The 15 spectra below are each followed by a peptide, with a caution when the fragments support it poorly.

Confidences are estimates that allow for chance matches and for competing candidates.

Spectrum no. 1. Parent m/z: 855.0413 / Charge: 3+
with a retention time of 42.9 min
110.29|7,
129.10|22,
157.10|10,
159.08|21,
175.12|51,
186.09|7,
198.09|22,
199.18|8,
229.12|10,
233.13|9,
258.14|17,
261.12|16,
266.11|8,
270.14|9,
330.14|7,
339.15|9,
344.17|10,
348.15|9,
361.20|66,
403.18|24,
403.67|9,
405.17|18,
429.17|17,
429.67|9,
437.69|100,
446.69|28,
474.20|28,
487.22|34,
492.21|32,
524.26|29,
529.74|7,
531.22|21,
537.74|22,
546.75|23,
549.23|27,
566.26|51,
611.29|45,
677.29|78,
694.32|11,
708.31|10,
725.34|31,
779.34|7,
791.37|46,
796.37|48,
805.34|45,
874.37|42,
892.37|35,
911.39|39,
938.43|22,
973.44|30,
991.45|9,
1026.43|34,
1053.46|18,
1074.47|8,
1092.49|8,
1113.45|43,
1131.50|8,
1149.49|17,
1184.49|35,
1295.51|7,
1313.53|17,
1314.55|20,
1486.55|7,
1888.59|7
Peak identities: y1+ +R = 175.12, y2+ +W = 361.20, y3+ +Y = 524.26, y4+ +S = 611.29, y5+ +N = 725.34, y6+ +A = 796.37, y7+ +D = 911.39, y8+ +D = 1026.43, y9+ +S = 1113.45, y10+ +A = 1184.49, y11+ +E = 1313.53, y2-NH3+ = 344.17, y5-NH3+ = 708.31, y6-NH3+ = 779.34, internal VTG = 258.14, internal GSGQ = 330.14, y11+ iso1 = 1314.55
Proposed peptide: [+42.0106]-YGSGSGQQSVTGVEASDDANSYWR
Est. probability: 0.90
Alternative assignments: none found

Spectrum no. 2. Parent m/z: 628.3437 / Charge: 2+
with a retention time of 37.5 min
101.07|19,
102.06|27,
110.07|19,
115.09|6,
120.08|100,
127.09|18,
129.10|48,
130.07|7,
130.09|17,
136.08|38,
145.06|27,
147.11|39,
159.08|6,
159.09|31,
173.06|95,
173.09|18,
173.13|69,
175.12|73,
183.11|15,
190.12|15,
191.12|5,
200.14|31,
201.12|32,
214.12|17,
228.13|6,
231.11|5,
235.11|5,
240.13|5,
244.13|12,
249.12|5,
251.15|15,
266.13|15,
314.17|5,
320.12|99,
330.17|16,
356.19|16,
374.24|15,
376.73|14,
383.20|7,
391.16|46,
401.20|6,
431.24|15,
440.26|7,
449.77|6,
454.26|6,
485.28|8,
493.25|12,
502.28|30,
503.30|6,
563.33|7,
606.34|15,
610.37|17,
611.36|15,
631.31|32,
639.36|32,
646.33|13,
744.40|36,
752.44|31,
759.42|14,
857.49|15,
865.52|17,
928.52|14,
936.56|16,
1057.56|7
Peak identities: y1+ +K = 147.11, y3+ +NL = 374.24, y5+ +HQ = 639.36, y6+ +L = 752.44, y6++ = 376.73, y7+ +I = 865.52, y8+ +A = 936.56, b1+ +[+43.0058]-E = 173.06, b2+ +F = 320.12, b3+ +A = 391.16, y1-H2O+ = 129.10, y1-NH3+ = 130.09, y4-NH3+ = 485.28, a1+ = 145.06, internal QNL = 356.19, internal LHQN = 493.25, imm Q = 101.07, imm E = 102.06, imm H = 110.07, imm F = 120.08
Proposed peptide: [+43.0058]-EFAILHQNLK
Est. probability: 0.99
Alternative assignments: none found

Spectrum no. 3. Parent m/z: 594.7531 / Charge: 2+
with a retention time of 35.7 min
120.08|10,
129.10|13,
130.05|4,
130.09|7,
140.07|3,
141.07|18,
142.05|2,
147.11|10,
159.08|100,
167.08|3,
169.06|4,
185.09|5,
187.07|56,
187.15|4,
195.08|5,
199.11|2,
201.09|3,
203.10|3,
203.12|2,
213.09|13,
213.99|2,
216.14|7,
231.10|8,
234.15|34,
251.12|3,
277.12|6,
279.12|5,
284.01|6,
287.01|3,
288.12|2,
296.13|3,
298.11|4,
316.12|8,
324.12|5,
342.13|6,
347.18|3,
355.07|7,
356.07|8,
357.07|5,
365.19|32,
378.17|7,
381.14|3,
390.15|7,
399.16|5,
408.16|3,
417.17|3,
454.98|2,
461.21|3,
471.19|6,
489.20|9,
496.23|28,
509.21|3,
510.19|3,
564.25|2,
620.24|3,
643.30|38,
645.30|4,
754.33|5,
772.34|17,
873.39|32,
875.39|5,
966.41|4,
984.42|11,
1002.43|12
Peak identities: y1+ +K = 147.11, y2+ +S = 234.15, y3+ +M = 365.19, y4+ +M = 496.23, y5+ +F = 643.30, y6+ +E = 772.34, y7+ +T = 873.39, y8+ +E = 1002.43, b2+ +DA = 187.07, b3+ +E = 316.12, b4+ +T = 417.17, y1-H2O+ = 129.10, y1-NH3+ = 130.09, y2-H2O+ = 216.14, y3-H2O+ = 347.18, y6-H2O+ = 754.33, y8-H2O+ = 984.42, b2-H2O+ = 169.06, b3-H2O+ = 298.11, b4-H2O+ = 399.16, a2+ = 159.08, a3+ = 288.12, internal AE = 201.09, internal ET-CO = 203.10, internal ET-H2O = 213.09, internal ET = 231.10, internal FM-CO = 251.12, internal EF = 277.12, internal FM = 279.12, internal TEF = 378.17, internal EFM-H2O = 390.15, internal EFM = 408.16, internal TEFM = 509.21, imm F = 120.08
Proposed peptide: DAETEFMMSK
Est. probability: 0.99
Alternative assignments: none found

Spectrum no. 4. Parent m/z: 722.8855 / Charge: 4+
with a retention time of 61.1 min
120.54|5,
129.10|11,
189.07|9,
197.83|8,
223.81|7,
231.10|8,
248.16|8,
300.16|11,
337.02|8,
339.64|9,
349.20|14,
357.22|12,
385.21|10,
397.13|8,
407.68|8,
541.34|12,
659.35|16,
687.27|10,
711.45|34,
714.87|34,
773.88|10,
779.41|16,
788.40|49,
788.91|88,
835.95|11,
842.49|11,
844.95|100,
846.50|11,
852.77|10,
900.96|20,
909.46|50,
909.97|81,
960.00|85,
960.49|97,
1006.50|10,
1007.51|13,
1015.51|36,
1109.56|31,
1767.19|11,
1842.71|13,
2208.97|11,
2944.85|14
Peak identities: y2+ +TK = 248.16, y3+ +T = 349.20, y7+ = 846.50, y11++ = 659.35, y13++ +EE = 788.40, y14++ +I = 844.95, y15++ +E = 909.46, y16++ +T = 960.00, b3+ +LKD = 357.22, b5+ +IA = 541.34, b7+ +LG = 711.45, b8+ +M = 842.49, y1-H2O+ = 129.10, y12-H2O++ = 714.87, y13-H2O++ = 779.41, y14-H2O++ = 835.95, y15-NH3++ = 900.96, y17-NH3++ = 1015.51, y19-NH3++ = 1109.56, internal GM = 189.07, internal TE = 231.10, internal DIA = 300.16, y13++ iso1 = 788.91, y15++ iso1 = 909.97
Proposed peptide: LKDIALGMQTEIEEQDDILDRLTTK
Est. probability: 0.99
Alternative assignments: none found

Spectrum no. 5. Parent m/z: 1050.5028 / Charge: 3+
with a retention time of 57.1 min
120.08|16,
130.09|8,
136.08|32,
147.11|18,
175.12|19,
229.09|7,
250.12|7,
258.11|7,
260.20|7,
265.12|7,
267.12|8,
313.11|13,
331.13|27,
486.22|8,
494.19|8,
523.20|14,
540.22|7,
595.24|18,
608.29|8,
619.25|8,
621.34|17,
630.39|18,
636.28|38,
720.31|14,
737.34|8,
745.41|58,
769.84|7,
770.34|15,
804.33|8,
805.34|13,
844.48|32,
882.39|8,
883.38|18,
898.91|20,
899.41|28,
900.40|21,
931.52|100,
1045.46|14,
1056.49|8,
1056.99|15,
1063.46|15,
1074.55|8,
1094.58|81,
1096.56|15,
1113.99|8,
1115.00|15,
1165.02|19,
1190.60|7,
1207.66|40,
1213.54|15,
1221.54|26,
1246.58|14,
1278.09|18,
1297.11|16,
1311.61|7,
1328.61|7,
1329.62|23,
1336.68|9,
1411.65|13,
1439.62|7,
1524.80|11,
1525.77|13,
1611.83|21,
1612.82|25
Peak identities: y1+ +K = 147.11, y2+ +L = 260.20, y5+ +QEL = 630.39, y6+ +D = 745.41, y7+ +V = 844.48, y8+ +S = 931.52, y9+ +Y = 1094.58, y10+ +L = 1207.66, y11+ +E = 1336.68, y13+ +ST = 1524.80, y14+ +S = 1611.83, b4+ = 523.20, b5+ +I = 636.28, b6+ +T = 737.34, b7+ +Y = 900.40, b8+ +Y = 1063.46, b11+ +FDN = 1439.62, y1-NH3+ = 130.09, b5-NH3+ = 619.25, b6-NH3+ = 720.31, b7-H2O+ = 882.39, b7-NH3+ = 883.38, b8-H2O+ = 1045.46, a2+ = 267.12, a5+ = 608.29, internal NN = 229.09, internal QE = 258.11, internal TY = 265.12, internal DQEL = 486.22, imm F = 120.08, imm Y = 136.08, y14+ iso1 = 1612.82
Proposed peptide: YMNNITYYFDNVSSTELYSVDQELLK
Est. probability: 0.90
Alternative assignments: none found

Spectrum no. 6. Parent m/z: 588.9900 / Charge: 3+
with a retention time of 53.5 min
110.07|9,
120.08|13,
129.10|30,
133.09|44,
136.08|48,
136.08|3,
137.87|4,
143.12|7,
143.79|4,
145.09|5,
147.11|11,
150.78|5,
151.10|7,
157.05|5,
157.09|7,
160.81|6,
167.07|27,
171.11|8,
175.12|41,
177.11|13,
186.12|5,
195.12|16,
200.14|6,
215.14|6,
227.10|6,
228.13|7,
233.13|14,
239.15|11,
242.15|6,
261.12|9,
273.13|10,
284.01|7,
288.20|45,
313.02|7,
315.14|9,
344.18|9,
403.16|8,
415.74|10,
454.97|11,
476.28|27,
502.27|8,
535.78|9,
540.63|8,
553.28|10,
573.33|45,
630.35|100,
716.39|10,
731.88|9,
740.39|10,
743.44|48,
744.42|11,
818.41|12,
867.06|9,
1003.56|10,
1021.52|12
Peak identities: y1+ +R = 175.12, y2+ +L = 288.20, y4+ +ST = 476.28, y5+ +P = 573.33, y6+ +G = 630.35, y7+ +L = 743.44, y9+ +PY = 1003.56, y9++ = 502.27, b3++ +LKE = 186.12, b8+ = 1021.52, b3-H2O++ = 177.11, internal LG-CO = 143.12, internal LG = 171.11, internal NL-CO = 200.14, internal TL = 215.14, internal NL = 228.13, internal YP-CO = 233.13, internal YP = 261.12, imm Y = 136.08
Proposed peptide: LKENLYPYLGPSTLR with an M+1 precursor
Est. probability: 0.65
Alternative assignments: LKEN[+0.9840]LYPYLGPSTLR (prob. 0.25)
A deamidated peptide is hard to tell from a heavier isotope of the unmodified one.

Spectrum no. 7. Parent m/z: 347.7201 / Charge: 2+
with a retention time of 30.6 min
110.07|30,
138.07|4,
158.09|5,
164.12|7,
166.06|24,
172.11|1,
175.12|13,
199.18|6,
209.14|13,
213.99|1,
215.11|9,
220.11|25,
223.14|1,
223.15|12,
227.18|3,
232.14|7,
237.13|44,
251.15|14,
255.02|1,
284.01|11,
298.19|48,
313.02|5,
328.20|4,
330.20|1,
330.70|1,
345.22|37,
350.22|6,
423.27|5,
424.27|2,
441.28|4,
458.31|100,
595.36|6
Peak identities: y1+ +R = 175.12, y2+ +G = 232.14, y3+ +L = 345.22, y4+ +L = 458.31, y5+ +H = 595.36, y5++ = 298.19, b2+ +VH = 237.13, b3+ +L = 350.22, y1-NH3+ = 158.09, y2-NH3+ = 215.11, y3-NH3+ = 328.20, y4-NH3+ = 441.28, a2+ = 209.14, internal LL-CO = 199.18, internal HL-CO = 223.15, internal LL = 227.18, internal HL = 251.15, imm H = 110.07
Proposed peptide: VHLLGR
Est. probability: 0.99
Alternative assignments: none found

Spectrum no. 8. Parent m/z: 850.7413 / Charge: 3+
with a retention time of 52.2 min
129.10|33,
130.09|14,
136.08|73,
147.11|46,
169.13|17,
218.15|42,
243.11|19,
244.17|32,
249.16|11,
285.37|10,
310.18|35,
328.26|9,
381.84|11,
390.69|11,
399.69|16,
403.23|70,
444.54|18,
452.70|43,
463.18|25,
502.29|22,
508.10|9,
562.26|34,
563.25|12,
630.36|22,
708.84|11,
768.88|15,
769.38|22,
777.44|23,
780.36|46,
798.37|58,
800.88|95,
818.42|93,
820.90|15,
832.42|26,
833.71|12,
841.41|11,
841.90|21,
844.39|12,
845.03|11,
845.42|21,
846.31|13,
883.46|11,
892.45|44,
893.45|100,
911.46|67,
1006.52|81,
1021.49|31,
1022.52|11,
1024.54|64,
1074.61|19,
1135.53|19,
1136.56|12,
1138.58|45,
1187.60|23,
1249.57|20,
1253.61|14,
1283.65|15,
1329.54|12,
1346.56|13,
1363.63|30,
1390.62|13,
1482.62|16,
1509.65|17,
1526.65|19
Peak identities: y1+ +K = 147.11, y2+ +A = 218.15, y4+ +GQ = 403.23, y5+ +V = 502.29, y6+ +Q = 630.36, y7+ +F = 777.44, y8+ +D = 892.45, y9+ +E = 1021.49, y10+ +N = 1135.53, y11+ +N = 1249.57, y12+ +N = 1363.63, b7+ = 798.37, b7++ = 399.69, b8+ +I = 911.46, b9+ +I = 1024.54, b10+ +Y = 1187.60, y1-H2O+ = 129.10, y1-NH3+ = 130.09, y13-NH3+ = 1509.65, b7-H2O+ = 780.36, b7-H2O++ = 390.69, b8-H2O+ = 893.45, b9-H2O+ = 1006.52, b11-H2O+ = 1283.65, a8+ = 883.46, imm Y = 136.08
Proposed peptide: [+42.0106]-TSRPENAIIYNNNEDFQVGQAK
Est. probability: 0.99
Alternative assignments: none found

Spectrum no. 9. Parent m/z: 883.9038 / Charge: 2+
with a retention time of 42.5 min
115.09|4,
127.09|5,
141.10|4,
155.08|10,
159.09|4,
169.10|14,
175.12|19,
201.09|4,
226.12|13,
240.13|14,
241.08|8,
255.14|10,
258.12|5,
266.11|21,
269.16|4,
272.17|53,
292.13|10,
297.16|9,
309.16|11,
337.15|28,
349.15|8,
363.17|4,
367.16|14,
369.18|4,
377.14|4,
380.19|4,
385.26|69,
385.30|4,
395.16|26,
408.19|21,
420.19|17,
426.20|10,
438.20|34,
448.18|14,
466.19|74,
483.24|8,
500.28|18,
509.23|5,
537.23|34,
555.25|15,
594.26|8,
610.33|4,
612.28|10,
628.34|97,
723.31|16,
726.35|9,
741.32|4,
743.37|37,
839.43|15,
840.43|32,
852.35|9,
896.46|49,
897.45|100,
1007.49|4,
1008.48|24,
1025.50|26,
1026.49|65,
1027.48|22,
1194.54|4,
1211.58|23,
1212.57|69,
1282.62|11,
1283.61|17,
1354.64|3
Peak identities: y1+ +R = 175.12, y2+ +P = 272.17, y3+ +L = 385.26, y4+ +D = 500.28, y5+ +Q = 628.34, y6+ +N[+0.9840] = 743.37, y7+ +P = 840.43, y8+ +G = 897.45, y9+ +E = 1026.49, y10+ +W = 1212.57, y11+ +A = 1283.61, y12+ +A = 1354.64, y13++ +P = 726.35, b6+ = 555.25, b7+ +W = 741.32, y2-NH3+ = 255.14, y5-H2O+ = 610.33, y9-H2O+ = 1008.48, y10-H2O+ = 1194.54, b2-H2O+ = 241.08, b4-H2O+ = 395.16, b5-H2O+ = 466.19, b6-H2O+ = 537.23, b7-H2O+ = 723.31, b8-H2O+ = 852.35, internal GP-CO = 127.09, internal PA-CO = 141.10, internal GP = 155.08, internal PA = 169.10, internal GPA = 226.12, internal PAA = 240.13, internal AW = 258.12, internal GPAA = 297.16, internal PAAWEG = 612.28, imm W = 159.09
Proposed peptide: EEGPAAWEGPN[+0.9840]QDLPR
Est. probability: 0.98
Alternative assignments: none found

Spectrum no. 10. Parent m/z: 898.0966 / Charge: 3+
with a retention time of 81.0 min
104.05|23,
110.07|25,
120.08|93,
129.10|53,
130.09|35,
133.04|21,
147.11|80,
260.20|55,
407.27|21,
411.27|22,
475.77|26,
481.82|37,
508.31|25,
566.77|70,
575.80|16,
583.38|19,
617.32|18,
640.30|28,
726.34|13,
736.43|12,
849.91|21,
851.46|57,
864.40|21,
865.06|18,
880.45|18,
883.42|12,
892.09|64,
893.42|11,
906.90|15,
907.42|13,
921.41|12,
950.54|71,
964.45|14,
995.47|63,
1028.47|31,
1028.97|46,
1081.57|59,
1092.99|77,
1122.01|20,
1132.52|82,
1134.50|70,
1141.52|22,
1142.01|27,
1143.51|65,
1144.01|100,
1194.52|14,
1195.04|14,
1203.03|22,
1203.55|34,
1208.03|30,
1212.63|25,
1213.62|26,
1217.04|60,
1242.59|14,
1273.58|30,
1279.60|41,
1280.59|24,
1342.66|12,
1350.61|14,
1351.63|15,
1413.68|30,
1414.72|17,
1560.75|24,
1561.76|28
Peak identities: y1+ +K = 147.11, y2+ +L = 260.20, y3+ +F = 407.27, y4+ +T = 508.31, y7+ +NEE = 880.45, y8+ +D = 995.47, y9+ +H = 1132.52, y9++ = 566.77, y10+ +F = 1279.60, y10++ = 640.30, y12++ +TA = 726.34, y15++ +VMC[+57.0215] = 921.41, y19++ = 1141.52, b3+ +[+42.0106]-LVR = 411.27, b6+ +PEV = 736.43, b7+ +D = 851.46, b8+ +V = 950.54, b8++ = 475.77, b9+ +M = 1081.57, b11+ +C[+57.0215]T = 1342.66, b12+ +A = 1413.68, b13+ +F = 1560.75, b17++ = 1028.47, b18++ +E = 1092.99, b19++ +T = 1143.51, b20++ +F = 1217.04, b21++ +L = 1273.58, y1-H2O+ = 129.10, y1-NH3+ = 130.09, b19-H2O++ = 1134.50, b20-H2O++ = 1208.03, p-H2O+++ = 892.09, imm M = 104.05, imm H = 110.07, imm F = 120.08, imm C(cam) = 133.04, b17++ iso1 = 1028.97, b19++ iso1 = 1144.01, b13+ iso1 = 1561.76
Proposed peptide: [+42.0106]-LVRPEVDVMC[+57.0215]TAFHDNEETFLK
Est. probability: 0.99
Alternative assignments: none found

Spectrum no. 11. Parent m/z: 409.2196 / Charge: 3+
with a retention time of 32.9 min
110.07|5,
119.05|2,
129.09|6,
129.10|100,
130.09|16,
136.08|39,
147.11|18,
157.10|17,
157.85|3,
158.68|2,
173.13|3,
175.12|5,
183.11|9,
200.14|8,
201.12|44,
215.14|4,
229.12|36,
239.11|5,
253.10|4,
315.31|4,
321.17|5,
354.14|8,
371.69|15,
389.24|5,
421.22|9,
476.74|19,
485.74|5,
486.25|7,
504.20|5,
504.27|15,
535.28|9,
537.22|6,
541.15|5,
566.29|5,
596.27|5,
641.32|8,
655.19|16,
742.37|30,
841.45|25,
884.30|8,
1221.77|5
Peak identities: y1+ +K = 147.11, y3+ +LQ[+0.9840] = 389.24, y4+ +D = 504.27, y5+ +H = 641.32, y5++ = 321.17, y6+ +T = 742.37, y6++ = 371.69, y7+ +V = 841.45, y7++ = 421.22, y8++ +E = 485.74, y9++ +V = 535.28, b2+ +GV = 157.10, y1-NH3+ = 130.09, y8-H2O++ = 476.74, a2+ = 129.10, internal VT-CO = 173.13, internal VT-H2O = 183.11, internal VT = 201.12, internal VE = 229.12, internal TH = 239.11, internal THD = 354.14, imm H = 110.07
Proposed peptide: GVVEVTHDLQ[+0.9840]K
Est. probability: 0.99
Alternative assignments: none found

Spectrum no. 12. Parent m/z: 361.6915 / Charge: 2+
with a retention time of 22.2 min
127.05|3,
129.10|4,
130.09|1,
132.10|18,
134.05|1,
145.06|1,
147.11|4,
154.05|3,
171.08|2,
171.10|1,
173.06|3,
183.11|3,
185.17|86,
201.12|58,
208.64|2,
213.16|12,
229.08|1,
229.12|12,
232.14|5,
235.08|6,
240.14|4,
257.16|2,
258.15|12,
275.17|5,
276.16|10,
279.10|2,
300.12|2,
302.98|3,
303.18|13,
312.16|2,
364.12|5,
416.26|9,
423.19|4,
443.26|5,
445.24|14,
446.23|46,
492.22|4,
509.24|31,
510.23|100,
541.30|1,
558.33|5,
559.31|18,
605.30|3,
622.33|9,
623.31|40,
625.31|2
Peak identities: y1+ +K = 147.11, y2+ +E = 276.16, y3+ +M[+15.9949] = 423.19, y4+ +S = 510.23, y5+ +I = 623.31, y5++ = 312.16, b2+ +VI = 213.16, y1-H2O+ = 129.10, y1-NH3+ = 130.09, y2-H2O+ = 258.15, y4-CH4SO+ = 446.23, y4-H2O+ = 492.22, y5-CH4SO+ = 559.31, y5-H2O+ = 605.30, a2+ = 185.17, internal IS-H2O = 183.11, internal IS = 201.12, internal SM[+15.9949] = 235.08, internal SM[+15.9949]E = 364.12
Proposed peptide: VISM[+15.9949]EK
Est. probability: 0.98
Alternative assignments: none found

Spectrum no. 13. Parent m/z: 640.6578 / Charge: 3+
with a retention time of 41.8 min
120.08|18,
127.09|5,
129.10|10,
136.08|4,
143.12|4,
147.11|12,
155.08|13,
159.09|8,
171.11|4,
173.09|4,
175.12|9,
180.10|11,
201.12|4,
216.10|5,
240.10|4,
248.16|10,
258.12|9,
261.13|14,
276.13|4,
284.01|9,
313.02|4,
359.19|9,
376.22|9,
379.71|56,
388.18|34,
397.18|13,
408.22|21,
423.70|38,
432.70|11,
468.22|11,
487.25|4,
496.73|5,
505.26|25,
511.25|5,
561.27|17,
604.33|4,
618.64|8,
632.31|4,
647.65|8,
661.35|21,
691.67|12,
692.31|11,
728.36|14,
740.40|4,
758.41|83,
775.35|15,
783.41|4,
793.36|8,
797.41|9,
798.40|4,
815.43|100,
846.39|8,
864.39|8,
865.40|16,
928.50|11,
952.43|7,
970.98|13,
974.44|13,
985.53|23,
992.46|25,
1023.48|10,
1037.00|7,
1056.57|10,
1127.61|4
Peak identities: y1+ +K = 147.11, y2+ +T = 248.16, y3+ +Q = 376.22, y4+ +E = 505.26, y5+ +V = 604.33, y6+ +G = 661.35, y7+ +P = 758.41, y7++ = 379.71, y8+ +G = 815.43, y8++ = 408.22, y9+ +L = 928.50, y10+ +G = 985.53, y11+ +A = 1056.57, y12+ +A = 1127.61, b2+ +LM[+15.9949] = 261.13, b5+ +ATQ = 561.27, b6+ +M = 692.31, b7+ +T = 793.36, b8+ +A = 864.39, b10+ +AG = 992.46, y1-H2O+ = 129.10, y3-NH3+ = 359.19, y3-NH3++ = 180.10, y4-H2O+ = 487.25, y7-H2O+ = 740.40, y8-H2O+ = 797.41, y8-NH3+ = 798.40, b7-H2O+ = 775.35, b8-H2O+ = 846.39, b10-H2O+ = 974.44, internal GP-CO = 127.09, internal GL-CO = 143.12, internal GP = 155.08, internal GL = 171.11, internal AT = 173.09, internal PGVEQ = 511.25
Proposed peptide: LM[+15.9949]ATQMTAAGLGPGVEQTK
Est. probability: 0.99
Alternative assignments: none found

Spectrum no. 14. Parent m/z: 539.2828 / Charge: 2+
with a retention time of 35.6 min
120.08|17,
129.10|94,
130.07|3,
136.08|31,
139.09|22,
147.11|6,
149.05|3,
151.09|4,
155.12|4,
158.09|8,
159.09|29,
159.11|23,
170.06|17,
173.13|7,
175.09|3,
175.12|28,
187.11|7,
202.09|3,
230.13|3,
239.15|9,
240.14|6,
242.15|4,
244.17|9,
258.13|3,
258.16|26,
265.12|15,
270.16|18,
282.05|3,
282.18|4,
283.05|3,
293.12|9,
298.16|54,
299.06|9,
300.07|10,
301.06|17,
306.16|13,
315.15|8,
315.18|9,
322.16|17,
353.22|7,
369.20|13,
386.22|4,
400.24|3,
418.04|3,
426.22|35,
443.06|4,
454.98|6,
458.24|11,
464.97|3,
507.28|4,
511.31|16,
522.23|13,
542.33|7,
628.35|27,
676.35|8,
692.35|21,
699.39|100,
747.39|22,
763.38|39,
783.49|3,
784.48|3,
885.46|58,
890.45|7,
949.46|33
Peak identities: y1+ +R = 175.12, y2+ +M[+15.9949] = 322.16, y6+ = 692.35, y7+ +A = 763.38, y8+ +W = 949.46, b2+ +KW = 315.18, b3+ +A = 386.22, y1-NH3+ = 158.09, y2-CH4SO+ = 258.16, y4-CH4SO+ = 458.24, y6-CH4SO+ = 628.35, y7-CH4SO+ = 699.39, y8-CH4SO+ = 885.46, b2-NH3+ = 298.16, b3-NH3+ = 369.20, b4-NH3+ = 426.22, p-CH4SO++ = 507.28, internal AGL = 242.15, internal WAG = 315.15, imm W = 159.09
Proposed peptide: KWAGLAEM[+15.9949]R
Est. probability: 0.99
Alternative assignments: none found

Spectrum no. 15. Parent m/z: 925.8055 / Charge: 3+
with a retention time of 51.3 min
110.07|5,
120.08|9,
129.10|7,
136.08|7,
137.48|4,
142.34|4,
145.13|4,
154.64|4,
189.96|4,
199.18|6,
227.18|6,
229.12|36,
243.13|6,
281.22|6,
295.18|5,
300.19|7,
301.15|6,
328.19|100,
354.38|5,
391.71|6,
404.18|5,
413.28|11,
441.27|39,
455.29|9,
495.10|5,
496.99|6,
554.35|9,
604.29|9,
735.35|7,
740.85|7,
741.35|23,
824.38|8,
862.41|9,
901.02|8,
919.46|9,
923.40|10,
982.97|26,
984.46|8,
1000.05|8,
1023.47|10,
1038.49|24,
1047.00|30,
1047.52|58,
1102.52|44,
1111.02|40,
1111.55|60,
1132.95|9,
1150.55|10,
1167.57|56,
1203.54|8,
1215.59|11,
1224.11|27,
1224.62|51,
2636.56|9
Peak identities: y8+ = 923.40, y10+ +KV = 1150.55, y11++ +G = 604.29, y14++ +GSE = 740.85, y18++ = 982.97, y19++ +Q = 1047.00, y20++ +Q = 1111.02, y21++ +L = 1167.57, y22++ +L = 1224.11, b2+ +ID = 229.12, b3+ +V = 328.19, b4+ +L = 441.27, b5+ +L = 554.35, y1-H2O+ = 129.10, y19-NH3++ = 1038.49, y20-NH3++ = 1102.52, y22-NH3++ = 1215.59, a3+ = 300.19, a4+ = 413.28, p-H2O+++ = 919.46, internal LL-CO = 199.18, internal LL = 227.18, internal IE = 243.13, y14++ iso1 = 741.35, y22++ iso1 = 1224.62
Proposed peptide: IDVLLQQIEELGSEGKVEEAQGMMK with an M+1 precursor
Est. probability: 0.90
Alternative assignments: none found

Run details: Sample origin: Homo sapiens. Protease for the digest: trypsin. Note that fragmentation was by HCD.